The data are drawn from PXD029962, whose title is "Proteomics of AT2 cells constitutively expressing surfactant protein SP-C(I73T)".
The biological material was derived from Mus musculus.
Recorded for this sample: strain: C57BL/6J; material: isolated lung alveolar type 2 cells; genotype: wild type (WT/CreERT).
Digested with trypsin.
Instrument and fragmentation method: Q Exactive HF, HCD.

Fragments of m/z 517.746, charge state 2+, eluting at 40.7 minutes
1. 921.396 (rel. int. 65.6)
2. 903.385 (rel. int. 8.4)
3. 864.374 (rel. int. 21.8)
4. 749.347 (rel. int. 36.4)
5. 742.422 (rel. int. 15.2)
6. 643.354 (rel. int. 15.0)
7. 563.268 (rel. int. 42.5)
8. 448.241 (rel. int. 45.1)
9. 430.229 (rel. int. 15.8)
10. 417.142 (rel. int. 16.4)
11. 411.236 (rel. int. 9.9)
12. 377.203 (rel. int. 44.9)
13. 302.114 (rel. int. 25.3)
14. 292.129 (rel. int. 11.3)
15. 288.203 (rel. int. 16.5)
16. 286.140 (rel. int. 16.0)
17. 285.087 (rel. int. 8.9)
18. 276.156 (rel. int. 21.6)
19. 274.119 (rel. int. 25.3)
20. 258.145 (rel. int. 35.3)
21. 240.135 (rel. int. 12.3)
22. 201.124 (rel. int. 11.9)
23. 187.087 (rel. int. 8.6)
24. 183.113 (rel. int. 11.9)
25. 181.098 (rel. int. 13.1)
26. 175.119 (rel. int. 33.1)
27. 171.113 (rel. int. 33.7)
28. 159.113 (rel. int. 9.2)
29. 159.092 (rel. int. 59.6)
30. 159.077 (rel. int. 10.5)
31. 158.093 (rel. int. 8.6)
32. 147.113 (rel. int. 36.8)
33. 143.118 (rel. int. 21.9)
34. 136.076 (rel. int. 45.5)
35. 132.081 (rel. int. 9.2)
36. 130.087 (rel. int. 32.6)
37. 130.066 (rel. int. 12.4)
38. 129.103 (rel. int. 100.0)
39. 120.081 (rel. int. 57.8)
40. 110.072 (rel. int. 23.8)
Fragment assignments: 147.113 y1; 276.156 y2; 377.203 y3; 448.241 y4; 563.268 y5; 749.347 y6; 864.374 y7; 921.396 y8; 171.113 b2; 286.140 b3; 129.103 y1-H2O; 130.087 y1-NH3; 430.229 y4-H2O; 903.385 y8-H2O; 143.118 a2; 258.145 a3; 274.119 int DW-CO; 302.114 int DW; 417.142 int DWD; 159.092 immonium W
Putative peptide: LGDWDATEK
Probability correct: 0.99
Runners-up: n/a
Modified residues: none; Elemental formula: C45H67N11O17; Calculated mass: 1033.4716 Da; Bonds covered: 8 of 8; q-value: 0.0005; From protein: Carbonyl reductase [NADPH] 2 (Cbr2, P08074); Protein's organism: Mus musculus